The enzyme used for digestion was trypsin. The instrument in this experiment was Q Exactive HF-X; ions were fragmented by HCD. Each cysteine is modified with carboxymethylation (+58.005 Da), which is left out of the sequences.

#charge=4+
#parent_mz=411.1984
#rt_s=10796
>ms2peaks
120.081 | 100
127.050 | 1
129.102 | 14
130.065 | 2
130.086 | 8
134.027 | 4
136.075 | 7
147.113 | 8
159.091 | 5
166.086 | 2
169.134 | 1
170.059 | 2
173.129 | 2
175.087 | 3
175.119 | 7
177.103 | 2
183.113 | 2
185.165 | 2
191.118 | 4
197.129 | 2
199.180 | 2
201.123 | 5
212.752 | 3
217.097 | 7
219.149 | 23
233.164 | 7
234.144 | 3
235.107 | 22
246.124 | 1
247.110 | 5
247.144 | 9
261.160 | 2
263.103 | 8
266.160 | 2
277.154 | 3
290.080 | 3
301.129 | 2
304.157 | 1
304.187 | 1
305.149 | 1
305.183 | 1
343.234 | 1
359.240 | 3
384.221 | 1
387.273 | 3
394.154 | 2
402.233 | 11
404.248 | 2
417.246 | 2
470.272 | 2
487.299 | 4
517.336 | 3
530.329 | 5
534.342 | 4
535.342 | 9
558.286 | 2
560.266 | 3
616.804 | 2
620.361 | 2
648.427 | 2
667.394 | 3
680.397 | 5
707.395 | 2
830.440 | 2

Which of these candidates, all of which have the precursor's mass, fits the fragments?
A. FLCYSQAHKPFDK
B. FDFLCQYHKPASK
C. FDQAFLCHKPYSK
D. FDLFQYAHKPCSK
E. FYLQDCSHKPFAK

B fits best.

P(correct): 99%
Peaks accounted for: 147.113 [y1] | 234.144 [y2] | 305.183 [y3] | 402.233 [y4] | 530.329 [y5] | 667.394 [y6] | 560.266 [y9(2+)] | 616.804 [y10(2+)] | 263.103 [b2] | 129.102 [y1-H2O] | 130.086 [y1-NH3] | 384.221 [y4-H2O] | 235.107 [a2] | 233.164 [internal FL-CO] | 261.160 [internal FL] | 266.160 [internal HK] | 290.080 [internal CQ] | 301.129 [internal YH] | 120.081 [immonium F] | 136.075 [immonium Y]